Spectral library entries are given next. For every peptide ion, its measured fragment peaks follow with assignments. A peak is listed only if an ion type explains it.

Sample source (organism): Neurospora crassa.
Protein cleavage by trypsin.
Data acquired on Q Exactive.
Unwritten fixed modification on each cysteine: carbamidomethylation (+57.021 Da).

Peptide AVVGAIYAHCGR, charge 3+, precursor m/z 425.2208
(110.072, 62) immonium H
(129.102, 51) internal-VG-CO
(133.043, 20) immonium C(cam)
(136.076, 58) immonium Y
(143.118, 100) a2
(157.097, 23) internal-VG
(157.134, 22) internal-AI-CO
(158.092, 14) y1-NH3
(171.113, 42) b2
(175.119, 60) y1
(185.128, 12) internal-AI
(228.134, 29) internal-VGA
(232.140, 9) y2
(242.150, 13) internal-GAI
(265.118, 21) y4++
(382.168, 15) y6++
(392.170, 15) y3
(529.229, 33) y4
(600.266, 49) y5
(763.329, 67) y6
Confidence in the match: 99%